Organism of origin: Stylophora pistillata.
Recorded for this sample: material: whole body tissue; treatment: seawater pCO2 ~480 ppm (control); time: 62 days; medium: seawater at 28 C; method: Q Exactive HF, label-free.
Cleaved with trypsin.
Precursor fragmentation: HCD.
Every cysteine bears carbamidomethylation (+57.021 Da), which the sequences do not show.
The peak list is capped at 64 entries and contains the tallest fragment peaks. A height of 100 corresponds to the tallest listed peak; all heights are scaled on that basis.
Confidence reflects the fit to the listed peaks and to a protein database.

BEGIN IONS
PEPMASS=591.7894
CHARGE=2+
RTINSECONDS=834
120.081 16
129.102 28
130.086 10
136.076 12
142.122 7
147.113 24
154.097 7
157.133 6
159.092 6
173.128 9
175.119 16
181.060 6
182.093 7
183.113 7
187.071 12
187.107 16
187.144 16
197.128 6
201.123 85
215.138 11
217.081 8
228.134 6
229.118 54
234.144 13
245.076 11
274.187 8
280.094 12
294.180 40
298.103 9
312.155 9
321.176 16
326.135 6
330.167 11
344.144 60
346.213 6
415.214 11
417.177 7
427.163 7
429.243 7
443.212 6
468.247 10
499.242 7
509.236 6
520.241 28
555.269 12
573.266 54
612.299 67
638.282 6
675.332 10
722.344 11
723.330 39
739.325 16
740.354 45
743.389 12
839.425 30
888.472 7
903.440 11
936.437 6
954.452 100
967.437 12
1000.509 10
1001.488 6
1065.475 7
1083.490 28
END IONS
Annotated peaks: 954.452 (y9), 201.123 (a2), 612.299 (y6), 344.144 (b3), 229.118 (b2), 740.354 (y7), 723.330 (y7-NH3), 839.425 (y8), 1083.490 (y10), 129.102 (y1-H2O), 147.113 (y1), 321.176 (y3), 120.081 (immonium F), 234.144 (y2), 722.344 (y7-H2O), 245.076 (internal-ED), 130.086 (y1-NH3), 468.247 (y4), 217.081 (internal-ED-CO), 1065.475 (y10-H2O), 936.437 (y9-H2O), 228.134 (internal-VQ), 443.212 (b4), 326.135 (b3-H2O)
Interpretation: VEDVQGSFSSK (secure, 99%)
Elemental formula: C50H79N13O20
Calculated monoisotopic mass: 1181.5564 Da
Cleavages seen: 9 of 10
Protein match: Vesicular integral-membrane protein VIP36 (LMAN2, A0A2B4RST2)
Location: 284-294
Species: Stylophora pistillata